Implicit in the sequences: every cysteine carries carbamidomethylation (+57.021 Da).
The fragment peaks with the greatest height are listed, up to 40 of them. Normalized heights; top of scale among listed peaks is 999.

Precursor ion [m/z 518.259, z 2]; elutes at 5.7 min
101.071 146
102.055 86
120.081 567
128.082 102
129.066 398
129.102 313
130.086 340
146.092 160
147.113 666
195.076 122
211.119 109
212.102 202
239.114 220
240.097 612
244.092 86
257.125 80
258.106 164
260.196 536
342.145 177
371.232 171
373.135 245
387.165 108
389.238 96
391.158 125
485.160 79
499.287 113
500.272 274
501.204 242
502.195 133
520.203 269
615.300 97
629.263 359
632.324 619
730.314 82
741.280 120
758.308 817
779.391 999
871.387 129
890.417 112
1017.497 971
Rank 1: QQFDQEIK [99%]
Molecular formula: C45H70N12O16 | Bond coverage: 5 of 7 | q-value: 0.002
Explained peaks: a1 (101.071), imm(E) (102.055), imm(F) (120.081), y1-H2O (129.102), y1-NH3 (130.086), y1 (147.113), b2-H2O (239.114), b2-NH3 (240.097), internal DQ (244.092), b2 (257.125), internal QE (258.106), y2 (260.196), y3-H2O (371.232), internal DQE (373.135), b3-NH3 (387.165), y3 (389.238), internal QFD (391.158), y4-H2O (499.287), y4-NH3 (500.272), b4-H2O (501.204), b4-NH3 (502.195), internal FDQE (520.203), y5-NH3 (615.300), b5-H2O (629.263), y5 (632.324), b6-H2O (758.308), y6 (779.391), b7-H2O (871.387), y7-NH3 (890.417)

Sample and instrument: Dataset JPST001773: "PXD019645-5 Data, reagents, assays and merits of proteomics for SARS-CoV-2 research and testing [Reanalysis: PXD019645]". Deep-scale proteomes of cell line models used in SARS-CoV-2 research (Calu-3, Caco-2, ACE2-transfected A549, Vero E6) and proteome changes upon viral infection of Vero E6 cells, reanalysed here. Cleaved with trypsin. Note that the instrument was Orbitrap Fusion Lumos.